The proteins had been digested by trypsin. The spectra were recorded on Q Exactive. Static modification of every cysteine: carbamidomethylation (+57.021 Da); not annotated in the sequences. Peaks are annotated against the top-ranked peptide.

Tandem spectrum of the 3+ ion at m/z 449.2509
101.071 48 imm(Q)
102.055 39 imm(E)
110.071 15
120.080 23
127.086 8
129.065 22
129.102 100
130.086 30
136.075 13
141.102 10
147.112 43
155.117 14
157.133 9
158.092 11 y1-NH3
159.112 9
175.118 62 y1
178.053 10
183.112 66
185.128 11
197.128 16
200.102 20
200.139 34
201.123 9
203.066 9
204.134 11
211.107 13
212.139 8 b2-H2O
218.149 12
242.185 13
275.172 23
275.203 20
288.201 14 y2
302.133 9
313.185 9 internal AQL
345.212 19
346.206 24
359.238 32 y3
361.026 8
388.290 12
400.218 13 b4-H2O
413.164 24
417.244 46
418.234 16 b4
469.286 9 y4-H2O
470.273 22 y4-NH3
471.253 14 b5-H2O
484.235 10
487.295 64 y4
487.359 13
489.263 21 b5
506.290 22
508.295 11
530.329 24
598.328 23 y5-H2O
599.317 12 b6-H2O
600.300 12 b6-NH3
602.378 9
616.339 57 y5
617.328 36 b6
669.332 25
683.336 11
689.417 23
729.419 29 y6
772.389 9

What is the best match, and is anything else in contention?
  KTSTAQLEQALR	0.99

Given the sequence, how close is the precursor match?
The computed m/z is 449.2527; the error is therefore -3.9 ppm.